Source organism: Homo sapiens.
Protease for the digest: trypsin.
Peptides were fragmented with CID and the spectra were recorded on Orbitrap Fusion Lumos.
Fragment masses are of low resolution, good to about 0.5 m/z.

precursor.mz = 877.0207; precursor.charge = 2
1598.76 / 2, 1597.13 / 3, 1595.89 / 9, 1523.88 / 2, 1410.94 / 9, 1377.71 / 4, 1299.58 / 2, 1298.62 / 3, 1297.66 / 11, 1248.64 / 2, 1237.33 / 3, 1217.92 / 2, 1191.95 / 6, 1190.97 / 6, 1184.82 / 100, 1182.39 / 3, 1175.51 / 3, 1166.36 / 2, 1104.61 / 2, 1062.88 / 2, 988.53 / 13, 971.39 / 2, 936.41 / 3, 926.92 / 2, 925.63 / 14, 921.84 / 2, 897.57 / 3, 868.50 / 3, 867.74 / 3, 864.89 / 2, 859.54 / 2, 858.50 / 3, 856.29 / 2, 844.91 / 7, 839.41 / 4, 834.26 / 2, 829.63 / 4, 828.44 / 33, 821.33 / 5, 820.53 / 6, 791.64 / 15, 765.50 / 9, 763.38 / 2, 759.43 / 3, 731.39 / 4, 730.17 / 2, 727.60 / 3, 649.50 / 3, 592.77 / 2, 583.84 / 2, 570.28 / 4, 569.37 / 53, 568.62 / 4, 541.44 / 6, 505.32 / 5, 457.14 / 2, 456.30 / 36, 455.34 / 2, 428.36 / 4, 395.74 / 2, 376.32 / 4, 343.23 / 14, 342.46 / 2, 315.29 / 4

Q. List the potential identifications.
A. (tmt)-LLLPVC(cam)PPEEK(tmt) [very strong, 99%]

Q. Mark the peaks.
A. a1 (315.29), b1 (343.23), y1 (376.32), a2 (428.36), b2 (456.30), b2 isotope (457.14), y2 (505.32), a3 (541.44), b3 (569.37), b3 isotope (570.28), y4 (731.39), b5 (765.50), y5 (828.44), y5 isotope (829.63), a6 (897.57), b6 (925.63), y6-NH3 (971.39), y6 (988.53), y8 (1184.82), b9 (1248.64), y9 (1297.66), y9 isotope (1298.62), b10 (1377.71), y10 (1410.94)

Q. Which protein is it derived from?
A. Glutathione S-transferase A1 (GSTA1, P08263), residues 107 to 117.

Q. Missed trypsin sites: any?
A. Count: 0.

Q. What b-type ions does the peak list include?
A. b1, b2, b3, b5, b6, b9 and b10.

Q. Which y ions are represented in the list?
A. y1, y2, y4, y5, y6, y8, y9 and y10.